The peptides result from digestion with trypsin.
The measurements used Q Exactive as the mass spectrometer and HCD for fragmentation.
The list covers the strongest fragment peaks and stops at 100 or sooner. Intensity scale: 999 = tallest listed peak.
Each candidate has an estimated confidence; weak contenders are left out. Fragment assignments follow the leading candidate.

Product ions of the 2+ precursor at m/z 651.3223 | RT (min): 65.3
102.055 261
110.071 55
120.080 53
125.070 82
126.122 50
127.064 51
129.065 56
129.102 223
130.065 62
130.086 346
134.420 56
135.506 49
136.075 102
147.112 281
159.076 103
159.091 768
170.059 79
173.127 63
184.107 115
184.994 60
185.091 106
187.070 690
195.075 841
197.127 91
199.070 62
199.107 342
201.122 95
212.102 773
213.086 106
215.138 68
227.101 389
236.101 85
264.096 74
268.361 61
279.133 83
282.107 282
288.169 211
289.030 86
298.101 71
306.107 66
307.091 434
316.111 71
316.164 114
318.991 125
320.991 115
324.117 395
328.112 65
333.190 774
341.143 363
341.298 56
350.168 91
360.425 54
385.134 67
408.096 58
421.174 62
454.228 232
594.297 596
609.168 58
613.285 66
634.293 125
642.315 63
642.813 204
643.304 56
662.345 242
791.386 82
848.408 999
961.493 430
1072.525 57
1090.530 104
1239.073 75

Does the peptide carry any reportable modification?
None to report.

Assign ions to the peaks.
y1 +K (147.112), y2 +W (333.190), y5 +ESI (662.345), y6 +E (791.386), y7 +G (848.408), y8 +I (961.493), y9 +E (1090.530), y10^2+ +P (594.297), b2 +NP (212.102), b3 +E (341.143), b4 +I (454.228), y1-18 (129.102), y1-17 (130.086), y2-17 (316.164), y9-18 (1072.525), b2-17 (195.075), b3-17 (324.117), a2 (184.107), precursor-18^2+ (642.315), int GE-28 (159.076), int SI-28 (173.127), int GE (187.070), int PE-28 (199.107), int SI (201.122), int PE (227.101), int GEE-18 (298.101), int GEE (316.111), immonium E (102.055), immonium W (159.091)

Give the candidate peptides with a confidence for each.
NPEIGEESIWK 0.99